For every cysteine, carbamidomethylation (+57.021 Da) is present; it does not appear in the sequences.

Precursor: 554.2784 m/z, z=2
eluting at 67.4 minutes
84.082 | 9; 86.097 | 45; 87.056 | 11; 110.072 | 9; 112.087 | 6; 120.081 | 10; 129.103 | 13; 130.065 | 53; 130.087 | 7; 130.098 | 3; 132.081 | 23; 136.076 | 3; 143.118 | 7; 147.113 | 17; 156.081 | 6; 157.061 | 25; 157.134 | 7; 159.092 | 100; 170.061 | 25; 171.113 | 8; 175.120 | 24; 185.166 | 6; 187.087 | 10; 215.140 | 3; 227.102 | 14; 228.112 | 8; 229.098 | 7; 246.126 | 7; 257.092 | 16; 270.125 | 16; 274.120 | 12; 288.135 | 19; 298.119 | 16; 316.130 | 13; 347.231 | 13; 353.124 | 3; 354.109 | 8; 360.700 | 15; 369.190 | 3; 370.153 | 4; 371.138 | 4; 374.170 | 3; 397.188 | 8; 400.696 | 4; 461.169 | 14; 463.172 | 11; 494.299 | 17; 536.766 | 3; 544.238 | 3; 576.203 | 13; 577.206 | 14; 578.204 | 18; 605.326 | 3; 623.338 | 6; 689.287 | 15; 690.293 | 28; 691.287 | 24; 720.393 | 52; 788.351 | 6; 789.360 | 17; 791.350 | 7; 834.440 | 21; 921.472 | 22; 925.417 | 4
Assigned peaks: y1 +K = 147.11, y3 +SL = 347.23, y4 +F = 494.30, y5 +E = 623.34, y6 +P = 720.39, y6^2 = 360.70, y7 +N = 834.44, y8 +S = 921.47, b2 +WS = 274.12, y1-H2O = 129.10, y1-NH3 = 130.09, y5-H2O = 605.33, b3-H2O = 370.15, b3-NH3 = 371.14, a2 = 246.13, int(PEF) = 374.17, Imm-K-NH3 = 84.08, Imm-L/I = 86.10, Imm-N = 87.06, Imm-F = 120.08, Imm-W = 159.09
Interpretation: WSNPEFSLK (0.99)
Precursor error: +2.3 ppm
Bonds covered: 7 of 8
From protein: ATPase family AAA domain-containing protein 5 (ATAD5, Q96QE3)
Location: 953-961
Protein's organism: Homo sapiens

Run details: The sample was sourced from Homo sapiens. Digestion protease: trypsin. Ions fragmented via HCD.